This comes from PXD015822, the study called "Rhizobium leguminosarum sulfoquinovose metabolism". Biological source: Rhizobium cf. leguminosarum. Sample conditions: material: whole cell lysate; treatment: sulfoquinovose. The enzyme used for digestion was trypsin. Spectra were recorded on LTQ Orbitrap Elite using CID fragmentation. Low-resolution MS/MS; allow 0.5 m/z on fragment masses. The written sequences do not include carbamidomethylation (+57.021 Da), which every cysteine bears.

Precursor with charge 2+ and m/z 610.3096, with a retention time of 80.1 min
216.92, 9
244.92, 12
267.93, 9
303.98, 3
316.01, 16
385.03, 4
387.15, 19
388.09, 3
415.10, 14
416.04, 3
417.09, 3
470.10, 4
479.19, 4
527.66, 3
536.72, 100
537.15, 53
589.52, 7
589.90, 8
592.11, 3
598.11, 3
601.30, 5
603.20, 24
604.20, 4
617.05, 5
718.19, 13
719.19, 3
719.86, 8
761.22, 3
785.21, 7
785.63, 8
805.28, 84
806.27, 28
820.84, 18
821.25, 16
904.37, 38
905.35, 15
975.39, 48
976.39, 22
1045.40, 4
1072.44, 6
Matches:
#1 FPAVSDWLER [very high]
PTMs: none | Error: +1.1 ppm | Explained intensity: 77% | Order not shown by the fragments: none
Marked peaks:
mz,ion
536.72,y9^2
805.28,y6
975.39,y8
904.37,y7
806.27,y6 iso1
603.20,y4
976.39,y8 iso1
387.15,a4
316.01,b3
905.35,y7 iso1
415.10,b4
718.19,y5
244.92,b2
216.92,a2
785.21,b7-H2O
1072.44,y9
601.30,precursor-H2O^2
617.05,b6
604.20,y4 iso1
479.19,y8-H2O^2
1045.40,b9
527.66,y9-H2O^2
417.09,y3
416.04,b4 iso1
303.98,y2
719.19,y5 iso1